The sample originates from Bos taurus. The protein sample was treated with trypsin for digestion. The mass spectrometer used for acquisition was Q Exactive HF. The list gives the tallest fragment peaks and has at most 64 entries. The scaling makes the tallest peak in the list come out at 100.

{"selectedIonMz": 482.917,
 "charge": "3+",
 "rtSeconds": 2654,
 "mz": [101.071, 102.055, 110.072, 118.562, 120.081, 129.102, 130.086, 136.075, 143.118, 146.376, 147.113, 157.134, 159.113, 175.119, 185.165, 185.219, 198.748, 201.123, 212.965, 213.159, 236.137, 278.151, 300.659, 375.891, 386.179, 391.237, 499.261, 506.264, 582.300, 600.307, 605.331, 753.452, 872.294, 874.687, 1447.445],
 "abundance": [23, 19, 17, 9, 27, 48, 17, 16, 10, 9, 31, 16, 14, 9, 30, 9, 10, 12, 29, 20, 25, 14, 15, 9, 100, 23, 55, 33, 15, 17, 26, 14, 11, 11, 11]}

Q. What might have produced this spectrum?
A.
* RNDITNQVDLMK [very high]

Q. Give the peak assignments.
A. {"Q immonium": 101.071, "y1-H2O": 129.102, "y1-NH3": 130.086, "y1": 147.113, "y2": 278.151, "b5²⁺": 300.659, "b3": 386.179, "y3": 391.237, "b4": 499.261, "y4": 506.264, "b5-H2O": 582.300, "b5": 600.307, "y5": 605.331}

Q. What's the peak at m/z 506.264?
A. Peak at m/z 506.264, assigned y4: the last 4 residues (DLMK), charge 1+.